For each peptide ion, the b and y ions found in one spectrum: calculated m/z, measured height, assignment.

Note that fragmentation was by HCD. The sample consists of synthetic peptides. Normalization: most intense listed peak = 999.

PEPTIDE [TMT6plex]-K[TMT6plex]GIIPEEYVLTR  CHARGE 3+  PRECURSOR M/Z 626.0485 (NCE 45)
1289.710 = 110 = y11,
1232.688 = 40 = y10,
1225.756 = 50 = b7,
1119.604 = 140 = y9,
1096.713 = 20 = b6,
1006.520 = 669 = y8,
909.468 = 210 = y7,
870.618 = 210 = b4,
780.425 = 300 = y6,
757.534 = 260 = b3,
694.913 = 60 = b8²⁺,
651.382 = 350 = y5,
644.450 = 340 = b2,
613.381 = 490 = b7²⁺,
587.428 = 180 = b1,
548.860 = 340 = b6²⁺,
503.764 = 20 = y8²⁺,
488.319 = 210 = y4,
484.339 = 30 = b5²⁺,
435.812 = 509 = b4²⁺,
389.251 = 150 = y3,
379.270 = 899 = b3²⁺,
322.728 = 999 = b2²⁺,
294.218 = 170 = b1²⁺,
276.167 = 140 = y2,
175.119 = 669 = y1

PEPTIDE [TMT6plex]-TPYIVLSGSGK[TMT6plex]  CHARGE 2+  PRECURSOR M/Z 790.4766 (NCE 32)
1249.735 = 849 = y10,
1204.677 = 20 = b10,
1152.683 = 70 = y9,
1147.656 = 20 = b9,
1060.624 = 30 = b8,
1003.603 = 80 = b7,
989.619 = 160 = y8,
916.570 = 140 = b6,
876.535 = 460 = y7,
803.486 = 280 = b5,
777.467 = 539 = y6,
704.418 = 350 = b4,
664.383 = 549 = y5,
625.371 = 60 = y10²⁺,
591.334 = 220 = b3,
577.351 = 310 = y4,
520.329 = 110 = y3,
433.297 = 130 = y2,
376.276 = 110 = y1,
331.218 = 999 = b1

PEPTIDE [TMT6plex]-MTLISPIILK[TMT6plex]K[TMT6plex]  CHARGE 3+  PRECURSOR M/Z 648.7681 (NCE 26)
985.595 = 333 = b7,
846.618 = 333 = y3,
792.547 = 999 = y10²⁺,
785.014 = 666 = b10²⁺,
775.459 = 333 = b5,
742.023 = 333 = y9²⁺,
688.427 = 666 = b4,
685.481 = 666 = y8²⁺,
628.939 = 999 = y7²⁺,
585.423 = 666 = y6²⁺,
480.355 = 666 = y4²⁺,
376.276 = 333 = y1,
361.211 = 666 = b1

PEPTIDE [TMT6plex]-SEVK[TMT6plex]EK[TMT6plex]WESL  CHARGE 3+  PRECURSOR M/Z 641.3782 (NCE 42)
1031.614 = 50 = b5,
1020.556 = 220 = y6,
902.571 = 80 = b4,
891.514 = 390 = y5,
803.466 = 230 = y9²⁺,
738.945 = 210 = y8²⁺,
689.411 = 140 = y7²⁺,
545.313 = 370 = b3,
516.310 = 859 = b5²⁺,
451.789 = 220 = b4²⁺,
446.245 = 999 = b2,
317.202 = 430 = b1,
219.134 = 110 = y2,
132.102 = 80 = y1

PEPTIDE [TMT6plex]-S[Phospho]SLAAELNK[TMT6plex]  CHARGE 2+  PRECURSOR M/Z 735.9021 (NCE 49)
874.520 = 100 = y6,
803.482 = 160 = y5,
739.359 = 20 = b5,
732.445 = 120 = y4,
668.322 = 70 = b4,
603.403 = 350 = y3,
597.285 = 130 = b3,
490.319 = 739 = y2,
484.201 = 60 = b2,
397.169 = 330 = b1,
376.276 = 999 = y1

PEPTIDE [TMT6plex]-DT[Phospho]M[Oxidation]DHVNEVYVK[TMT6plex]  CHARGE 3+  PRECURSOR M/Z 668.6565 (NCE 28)
1079.630 = 50 = y7,
1024.401 = 20 = b6,
980.561 = 350 = y6,
925.332 = 40 = b5,
866.518 = 140 = y5,
814.847 = 40 = b11²⁺,
788.273 = 50 = b4,
765.313 = 120 = b10²⁺,
739.879 = 50 = y10²⁺,
737.476 = 300 = y4,
683.781 = 490 = b9²⁺,
638.407 = 999 = y3,
634.247 = 829 = b8²⁺,
608.848 = 70 = y8²⁺,
569.726 = 240 = b7²⁺,
526.211 = 50 = b2,
512.704 = 260 = b6²⁺,
475.344 = 430 = y2,
463.170 = 529 = b5²⁺,
376.276 = 380 = y1,
345.197 = 80 = b1,
319.707 = 10 = y3²⁺

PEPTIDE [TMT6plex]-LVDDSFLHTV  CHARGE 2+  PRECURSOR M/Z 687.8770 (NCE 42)
1019.561 = 100 = b7,
906.477 = 350 = b6,
759.409 = 460 = b5,
672.377 = 390 = b4,
557.350 = 160 = b3,
442.323 = 110 = b2,
356.193 = 60 = y3,
352.192 = 10 = y6²⁺,
343.254 = 350 = b1,
219.134 = 30 = y2,
110.071 = 999 = imm(H)

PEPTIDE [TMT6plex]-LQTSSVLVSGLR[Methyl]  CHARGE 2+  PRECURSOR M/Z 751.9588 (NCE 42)
1314.783 = 20 = b11,
1201.699 = 40 = b10,
1160.663 = 230 = y11,
1144.677 = 60 = b9,
1057.646 = 80 = b8,
1032.605 = 170 = y10,
958.577 = 340 = b7,
931.557 = 140 = y9,
845.493 = 519 = b6,
844.525 = 100 = y8,
757.493 = 70 = y7,
746.425 = 450 = b5,
659.393 = 170 = b4,
658.425 = 90 = y6,
572.361 = 150 = b3,
545.341 = 90 = y5,
471.313 = 440 = b2,
446.272 = 130 = y4,
359.240 = 100 = y3,
343.254 = 739 = b1,
302.219 = 50 = y2,
189.135 = 999 = y1

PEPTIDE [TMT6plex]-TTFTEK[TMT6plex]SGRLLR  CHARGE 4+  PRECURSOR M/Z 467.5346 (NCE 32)
809.424 = 333 = b5,
768.957 = 375 = y11²⁺,
718.433 = 83 = y10²⁺,
680.382 = 416 = b4,
655.871 = 83 = b8²⁺,
644.899 = 125 = y9²⁺,
627.361 = 83 = b7²⁺,
583.845 = 375 = b6²⁺,
579.334 = 749 = b3,
565.006 = 874 = b11³⁺,
529.853 = 83 = y7²⁺,
527.312 = 125 = b10³⁺,
512.974 = 291 = y11³⁺,
489.617 = 416 = b9³⁺,
479.291 = 166 = y10³⁺,
432.266 = 999 = b2,
401.287 = 416 = y3,
353.571 = 916 = y7³⁺,
331.218 = 250 = b1,
288.203 = 125 = y2,
175.119 = 916 = y1

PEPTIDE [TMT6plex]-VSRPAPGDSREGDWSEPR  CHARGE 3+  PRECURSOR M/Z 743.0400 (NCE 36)
1027.000 = 60 = b17²⁺,
1009.563 = 659 = b8,
978.474 = 370 = b16²⁺,
975.417 = 50 = y8,
913.953 = 30 = b15²⁺,
828.374 = 70 = y15²⁺,
777.397 = 260 = b13²⁺,
674.326 = 280 = y5,
626.852 = 40 = b10²⁺,
609.779 = 959 = y10²⁺,
572.372 = 60 = b3,
505.285 = 130 = b8²⁺,
488.246 = 30 = y4,
329.239 = 50 = b1,
272.172 = 999 = y2,
175.119 = 300 = y1